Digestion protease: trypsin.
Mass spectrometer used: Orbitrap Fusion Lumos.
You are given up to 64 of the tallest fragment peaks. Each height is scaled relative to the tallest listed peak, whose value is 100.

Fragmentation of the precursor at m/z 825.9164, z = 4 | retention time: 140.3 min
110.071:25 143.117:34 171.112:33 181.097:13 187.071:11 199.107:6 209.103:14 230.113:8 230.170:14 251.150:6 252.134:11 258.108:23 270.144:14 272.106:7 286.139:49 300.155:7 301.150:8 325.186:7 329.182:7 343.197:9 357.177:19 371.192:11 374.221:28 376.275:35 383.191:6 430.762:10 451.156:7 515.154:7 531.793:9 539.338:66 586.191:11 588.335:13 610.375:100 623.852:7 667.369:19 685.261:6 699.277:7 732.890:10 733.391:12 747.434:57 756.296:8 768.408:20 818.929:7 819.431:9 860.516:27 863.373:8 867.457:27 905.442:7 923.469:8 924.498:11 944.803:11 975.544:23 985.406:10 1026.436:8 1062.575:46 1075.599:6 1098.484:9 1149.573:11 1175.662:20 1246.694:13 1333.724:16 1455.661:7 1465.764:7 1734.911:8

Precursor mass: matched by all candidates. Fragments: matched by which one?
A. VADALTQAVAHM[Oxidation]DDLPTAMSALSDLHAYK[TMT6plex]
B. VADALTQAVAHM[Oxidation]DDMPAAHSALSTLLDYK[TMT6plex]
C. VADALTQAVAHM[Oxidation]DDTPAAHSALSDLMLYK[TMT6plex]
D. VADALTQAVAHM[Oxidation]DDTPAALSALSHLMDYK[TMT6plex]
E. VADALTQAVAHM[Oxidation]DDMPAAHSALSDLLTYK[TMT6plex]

VADALTQAVAHM[Oxidation]DDLPTAMSALSDLHAYK[TMT6plex], choice A.

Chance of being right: 0.99
Annotated peaks:
110.071  imm. H
143.117  a2
171.112  b2
181.097  int PT-H2O
187.071  int AD
199.107  int PT
209.103  int AH
230.113  int TQ
230.170  tag ion
251.150  int LH
252.134  int PTA-H2O
258.108  int ADA
270.144  int PTA
286.139  b3
300.155  int DAL
301.150  int TQA
325.186  int LTQ-H2O
329.182  a4
343.197  int LTQ
357.177  b4
371.192  int ADAL
374.221  y4++
376.275  y1
430.762  y5++
515.154  int HM[Oxidation]DD
531.793  y7++
539.338  y2
588.335  y8++
610.375  y3
623.852  y9++
667.369  y10++
732.890  y11++
733.391  y11++ 13C
747.434  y4
768.408  y12++
818.929  y13++
819.431  y13++ 13C
860.516  y5
867.457  y14++
975.544  y6
1062.575  y7
1175.662  y8
1246.694  y9
1333.724  y10